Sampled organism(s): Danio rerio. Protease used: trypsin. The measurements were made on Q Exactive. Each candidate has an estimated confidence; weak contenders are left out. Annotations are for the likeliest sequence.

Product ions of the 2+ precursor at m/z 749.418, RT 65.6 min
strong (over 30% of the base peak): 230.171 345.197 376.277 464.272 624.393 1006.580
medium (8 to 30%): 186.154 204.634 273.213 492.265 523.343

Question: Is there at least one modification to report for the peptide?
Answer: Yes, a TMT 6/10/11-plex tag on the N-terminus and a TMT 6/10/11-plex tag on K9.

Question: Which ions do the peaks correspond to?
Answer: 376.28 -> y(1) | 523.34 -> y(2) | 624.39 -> y(3) | 1006.58 -> y(7) | 345.20 -> b(1) | 492.27 -> b(2) | 464.27 -> a(2) | 230.17 -> tag ion

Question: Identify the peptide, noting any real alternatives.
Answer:
- (+229.16)-DFPGIDTFK(+229.16) (very high)

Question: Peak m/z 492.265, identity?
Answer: Peak at m/z 492.265, assigned b(2): the first 2 residues (DF), charge 1+.

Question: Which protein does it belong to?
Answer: Flavin-containing monooxygenase (si:dkey-239i20.2, Q5TZD3), residues 160 to 168 (not unique: other genes encoding it, 1).

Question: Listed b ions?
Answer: b1 and b2.